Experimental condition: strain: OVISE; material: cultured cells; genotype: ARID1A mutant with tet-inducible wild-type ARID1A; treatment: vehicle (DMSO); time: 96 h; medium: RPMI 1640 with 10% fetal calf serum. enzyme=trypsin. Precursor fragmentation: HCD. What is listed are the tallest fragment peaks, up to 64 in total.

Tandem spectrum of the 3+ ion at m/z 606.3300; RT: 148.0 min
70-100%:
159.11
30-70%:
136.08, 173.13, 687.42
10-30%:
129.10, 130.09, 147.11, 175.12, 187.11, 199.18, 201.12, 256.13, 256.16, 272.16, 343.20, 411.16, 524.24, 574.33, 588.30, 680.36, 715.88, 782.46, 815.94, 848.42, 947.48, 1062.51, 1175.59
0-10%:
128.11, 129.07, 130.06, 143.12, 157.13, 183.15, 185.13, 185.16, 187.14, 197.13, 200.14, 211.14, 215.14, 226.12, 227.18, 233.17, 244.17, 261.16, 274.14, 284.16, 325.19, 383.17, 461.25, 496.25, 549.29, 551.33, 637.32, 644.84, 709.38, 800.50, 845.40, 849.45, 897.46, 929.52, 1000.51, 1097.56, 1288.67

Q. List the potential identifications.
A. SVSIAALLDVNKEESNK (very strong, 99%)

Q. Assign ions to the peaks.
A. 159.11 -> a2; 1062.51 -> y9; 187.11 -> b2; 129.10 -> y1-H2O; 1175.59 -> y10; 147.11 -> y1; 715.88 -> y13++; 272.16 -> int. SIA; 815.94 -> y15++; 343.20 -> int. SIAA; 947.48 -> y8; 130.09 -> y1-NH3; 680.36 -> y12++; 256.13 -> b3-H2O; 848.42 -> y7; 588.30 -> y10++; 261.16 -> y2; 644.84 -> y11++; 274.14 -> b3; 1288.67 -> y11

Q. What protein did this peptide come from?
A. Protein FAM83B (FAM83B, Q5T0W9), residues 737 to 753.

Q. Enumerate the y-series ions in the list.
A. y1, y2, y7, y8, y9, y10, y11, y12, y13 and y15.

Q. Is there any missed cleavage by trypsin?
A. Missed cleavages: 1; C-terminal to K12.